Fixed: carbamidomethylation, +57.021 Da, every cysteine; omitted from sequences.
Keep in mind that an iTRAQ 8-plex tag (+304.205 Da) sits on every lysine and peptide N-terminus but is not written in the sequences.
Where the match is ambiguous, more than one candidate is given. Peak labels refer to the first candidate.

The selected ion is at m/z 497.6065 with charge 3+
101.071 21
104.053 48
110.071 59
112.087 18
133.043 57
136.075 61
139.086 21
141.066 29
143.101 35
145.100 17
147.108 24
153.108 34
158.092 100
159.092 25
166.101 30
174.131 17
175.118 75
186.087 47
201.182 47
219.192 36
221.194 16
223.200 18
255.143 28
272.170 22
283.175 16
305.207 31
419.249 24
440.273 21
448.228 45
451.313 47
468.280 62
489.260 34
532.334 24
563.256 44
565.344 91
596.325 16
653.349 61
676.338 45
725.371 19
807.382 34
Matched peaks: 175.118 is y1 +R; 272.170 is y2 +P; 565.344 is y5 +PPV; 283.175 is y5 2+; 725.371 is y6 +C; 468.280 is b1 +Y; 596.325 is b2 +Q; 653.349 is b3 +G; 158.092 is y1-NH3; 255.143 is y2-NH3; 440.273 is a1; 101.071 is imm. Q; 112.087 is imm. R-NH3; 133.043 is imm. C(cam); 136.075 is imm. Y
Leading candidate: YQGLCPPVPR (almost certain, 99%)
Modifications: only the fixed ones | Precursor error: -2.8 ppm | Intensity explained: 45% | Bond coverage: 7 of 9 | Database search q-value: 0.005 | Neutral mass: 1489.798 Da | Order not shown by the fragments: P6-V8

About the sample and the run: Digest: trypsin. Spectra from Q Exactive.